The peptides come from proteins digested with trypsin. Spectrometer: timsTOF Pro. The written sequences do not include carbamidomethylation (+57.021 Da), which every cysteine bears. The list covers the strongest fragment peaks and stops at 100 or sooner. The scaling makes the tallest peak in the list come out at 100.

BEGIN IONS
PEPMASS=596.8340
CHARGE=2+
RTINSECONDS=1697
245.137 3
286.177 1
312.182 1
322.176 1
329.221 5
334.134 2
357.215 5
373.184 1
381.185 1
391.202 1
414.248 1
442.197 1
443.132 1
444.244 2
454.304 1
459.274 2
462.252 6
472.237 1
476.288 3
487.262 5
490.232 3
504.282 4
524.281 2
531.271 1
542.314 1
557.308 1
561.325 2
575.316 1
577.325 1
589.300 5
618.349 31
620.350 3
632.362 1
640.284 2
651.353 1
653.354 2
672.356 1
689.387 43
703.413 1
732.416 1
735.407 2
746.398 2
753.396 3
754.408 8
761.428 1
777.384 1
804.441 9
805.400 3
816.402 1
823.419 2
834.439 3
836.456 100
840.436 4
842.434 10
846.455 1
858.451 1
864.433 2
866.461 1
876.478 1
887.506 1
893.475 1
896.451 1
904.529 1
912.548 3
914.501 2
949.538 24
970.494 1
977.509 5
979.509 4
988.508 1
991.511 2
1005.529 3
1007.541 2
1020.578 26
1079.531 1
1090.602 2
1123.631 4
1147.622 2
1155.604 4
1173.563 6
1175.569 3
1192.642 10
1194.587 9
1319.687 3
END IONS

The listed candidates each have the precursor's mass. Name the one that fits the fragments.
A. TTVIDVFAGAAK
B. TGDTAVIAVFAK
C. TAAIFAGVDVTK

It's C: TAAIFAGVDVTK. Count the b and y ions that match: 0 for A, 0 for B and 10 for C.

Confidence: confident, 99%
Ion assignments:
y3-H2O	329.221
b4	357.215
y4-H2O	444.244
y4	462.252
a5	476.288
b5	504.282
b6-H2O	557.308
y5	561.325
b6	575.316
y6	618.349
y7-NH3	672.356
y7	689.387
y8	836.456
y9	949.538
y10	1020.578